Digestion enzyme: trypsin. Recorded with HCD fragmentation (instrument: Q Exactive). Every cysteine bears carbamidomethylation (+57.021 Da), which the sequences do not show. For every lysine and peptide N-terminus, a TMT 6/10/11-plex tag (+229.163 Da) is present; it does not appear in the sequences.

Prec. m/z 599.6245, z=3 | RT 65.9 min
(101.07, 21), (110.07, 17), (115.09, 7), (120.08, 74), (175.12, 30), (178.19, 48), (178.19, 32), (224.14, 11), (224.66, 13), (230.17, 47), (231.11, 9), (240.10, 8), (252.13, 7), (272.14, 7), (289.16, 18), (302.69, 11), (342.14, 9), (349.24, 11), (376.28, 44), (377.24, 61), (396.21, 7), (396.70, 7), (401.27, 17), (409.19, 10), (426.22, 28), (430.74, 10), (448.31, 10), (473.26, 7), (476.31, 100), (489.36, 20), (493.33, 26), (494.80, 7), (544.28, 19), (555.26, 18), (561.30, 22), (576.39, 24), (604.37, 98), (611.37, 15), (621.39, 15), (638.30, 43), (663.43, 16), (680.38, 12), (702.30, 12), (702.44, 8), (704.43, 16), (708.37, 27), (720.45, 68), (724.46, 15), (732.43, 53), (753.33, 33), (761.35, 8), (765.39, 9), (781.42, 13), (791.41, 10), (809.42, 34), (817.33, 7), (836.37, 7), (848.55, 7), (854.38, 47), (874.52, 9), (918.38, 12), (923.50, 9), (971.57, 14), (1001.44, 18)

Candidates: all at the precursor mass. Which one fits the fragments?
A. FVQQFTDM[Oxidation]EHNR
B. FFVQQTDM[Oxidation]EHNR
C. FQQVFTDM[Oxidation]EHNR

Selected: A, FVQQFTDM[Oxidation]EHNR. Matched b and y ions per candidate: 11 for A, 8 for B and 9 for C.

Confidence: 0.99
Labelled peaks: 476.31: b(2); 604.37: b(3); 120.08: F immonium; 377.24: b(1); 732.43: b(4); 854.38: y(7)-CH4SO; 230.17: cleaved tag; 638.30: y(5)-CH4SO; 753.33: y(6)-CH4SO; 175.12: y(1); 426.22: y(3); 101.07: Q immonium; 289.16: y(2); 555.26: y(4); 1001.44: y(8)-CH4SO; 110.07: H immonium; 704.43: a(4); 702.30: y(5); 918.38: y(7); 349.24: a(1); 448.31: a(2); 409.19: y(3)-NH3; 817.33: y(6); 272.14: y(2)-NH3